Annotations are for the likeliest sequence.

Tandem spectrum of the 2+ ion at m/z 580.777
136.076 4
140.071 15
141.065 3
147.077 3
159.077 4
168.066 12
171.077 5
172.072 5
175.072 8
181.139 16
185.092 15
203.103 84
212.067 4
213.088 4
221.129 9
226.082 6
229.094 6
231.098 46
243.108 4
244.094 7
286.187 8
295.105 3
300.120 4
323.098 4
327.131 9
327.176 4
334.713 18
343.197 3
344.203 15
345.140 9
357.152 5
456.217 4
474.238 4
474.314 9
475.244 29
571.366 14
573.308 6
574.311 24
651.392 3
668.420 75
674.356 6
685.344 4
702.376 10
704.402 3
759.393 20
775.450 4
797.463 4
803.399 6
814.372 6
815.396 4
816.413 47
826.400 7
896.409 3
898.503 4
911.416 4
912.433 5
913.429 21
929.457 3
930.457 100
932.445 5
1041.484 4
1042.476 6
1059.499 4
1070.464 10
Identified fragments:
y1 +R[+6.0201]	181.139
y2 +Y	344.203
y3 +M	475.244
y4 +V	574.311
y5 +Q	702.376
y6 +G	759.393
y7 +G	816.413
y8 +N	930.457
y9 +E	1059.499
b2 +TE	231.098
b3 +N	345.140
y2-NH3	327.176
y5-NH3	685.344
y8-NH3	913.429
y9-H2O	1041.484
y9-NH3	1042.476
b2-H2O	213.088
b3-H2O	327.131
a2	203.103
int NG	172.072
int EN-H2O	226.082
int NGG	229.094
int GGQ	243.108
int EN	244.094
int NGGQ	357.152
immonium Y	136.076
Top hit: TENGGQVMYR[+6.0201]
Assignment confidence: 99%
PTMs: a heavy SILAC label on R10 | Molecular formula: C41[13C]6H75N15O17S | Theoretical neutral mass: 1159.5387 Da | Matched intensity: 62% | Source protein: Upstream stimulatory factor 1 (USF1, P22415) | Organism: Homo sapiens | Order not shown by the fragments: none

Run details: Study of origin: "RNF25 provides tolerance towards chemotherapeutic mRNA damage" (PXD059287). Organism(s): Homo sapiens. For digestion, trypsin was used. Mass spectrometer Q Exactive Plus, fragmentation HCD.